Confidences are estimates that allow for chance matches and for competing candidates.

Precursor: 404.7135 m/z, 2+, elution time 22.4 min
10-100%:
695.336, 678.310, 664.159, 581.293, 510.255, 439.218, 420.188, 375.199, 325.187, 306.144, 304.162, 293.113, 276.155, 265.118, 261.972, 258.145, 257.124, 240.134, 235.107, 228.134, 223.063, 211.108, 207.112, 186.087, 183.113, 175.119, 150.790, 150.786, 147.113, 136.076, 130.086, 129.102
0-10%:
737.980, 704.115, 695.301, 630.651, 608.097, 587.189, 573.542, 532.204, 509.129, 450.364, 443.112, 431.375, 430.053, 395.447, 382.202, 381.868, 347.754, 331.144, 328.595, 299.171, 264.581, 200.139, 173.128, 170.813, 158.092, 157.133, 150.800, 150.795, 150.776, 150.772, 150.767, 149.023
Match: LNAAYEK - high, 99%
PTMs: none
Molecular formula: C36H57N9O12
Matched intensity: 66%
Bond coverage: 6 of 6
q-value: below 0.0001
Protein match: Peptidase M3A/M3B catalytic domain-containing protein (CHLRE_01g023350v5, A0A2K3E673)
Measured neutral mass: 807.412 Da
Peak assignments: y_1+ (147.11); y_2+ (276.16); y_3+ (439.22); y_4+ (510.26); y_5+ (581.29); y_6+ (695.34); b_2+ (228.13); b_3+ (299.17); y_1-H2O+ (129.10); y_1-NH3+ (130.09); y_2-H2O+ (258.15); y_6-NH3+ (678.31); b_2-NH3+ (211.11); a_2+ (200.14); NA-CO internal (158.09); NA internal (186.09); AY-CO internal (207.11); AY internal (235.11); NAA internal (257.12); YE-CO internal (265.12); YE internal (293.11); AAY internal (306.14); NAAY internal (420.19); imm Y (136.08)

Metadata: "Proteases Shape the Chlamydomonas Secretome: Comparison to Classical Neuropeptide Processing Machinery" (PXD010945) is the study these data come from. Sample from Chlamydomonas reinhardtii. Sample conditions: material: soluble secretome of mating gametes; extract: SDS-PAGE gel slice, tryptic digest. Protein cleavage by trypsin. For these measurements the instrument was Orbitrap Fusion.